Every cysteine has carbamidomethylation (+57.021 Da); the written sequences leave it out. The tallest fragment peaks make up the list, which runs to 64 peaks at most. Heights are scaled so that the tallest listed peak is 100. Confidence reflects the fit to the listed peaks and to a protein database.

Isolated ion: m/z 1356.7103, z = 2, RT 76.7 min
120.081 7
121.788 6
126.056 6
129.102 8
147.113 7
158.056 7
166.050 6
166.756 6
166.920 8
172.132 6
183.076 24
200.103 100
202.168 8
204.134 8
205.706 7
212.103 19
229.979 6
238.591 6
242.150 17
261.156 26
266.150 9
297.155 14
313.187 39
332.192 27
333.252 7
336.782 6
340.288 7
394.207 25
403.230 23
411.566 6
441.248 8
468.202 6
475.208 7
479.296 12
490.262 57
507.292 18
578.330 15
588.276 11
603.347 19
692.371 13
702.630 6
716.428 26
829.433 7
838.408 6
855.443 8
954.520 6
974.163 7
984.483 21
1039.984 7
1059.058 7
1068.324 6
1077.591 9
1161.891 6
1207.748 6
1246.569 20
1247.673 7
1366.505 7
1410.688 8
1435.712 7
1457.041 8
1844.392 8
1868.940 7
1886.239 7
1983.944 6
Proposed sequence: AQLQPNPPAQLANYEFDVLISAAGGK
Probability: 90%
Chemical formula: C122H190N32O38; Calculated mass: 2711.3919 Da; Precursor mass error: +5.2 ppm; Matched intensity: 61%; Backbone bonds with an ion: 12 of 25; Protein's organism: Homo sapiens; Neutral mass: 2711.406 Da
Annotated peaks:
120.08 immonium F
129.10 y1-H2O
147.11 y1
183.08 b2-NH3
200.10 b2
204.13 y2
212.10 int(PN)
242.15 int(QL)
261.16 y3
266.15 int(PPA)
297.16 int(PAQ)
313.19 b3
332.19 y4
394.21 int(PPAQ)
403.23 y5
441.25 b4
490.26 y6
507.29 int(PPAQL)
578.33 int(PPAQLA)
603.35 y7
716.43 y8
1077.59 y11

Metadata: Organism(s): Homo sapiens. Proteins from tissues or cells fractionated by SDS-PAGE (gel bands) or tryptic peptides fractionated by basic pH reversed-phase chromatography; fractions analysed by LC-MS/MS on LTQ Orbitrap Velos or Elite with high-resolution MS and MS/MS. Recorded for this sample: clinical group: histologically normal; time: adult; material: CD4+ T cells; extract: SDS-PAGE gel protein fractionation; method: gel fractionation, LTQ Orbitrap Velos; fraction: 36. The proteins had been digested by trypsin. Fragmentation used: HCD.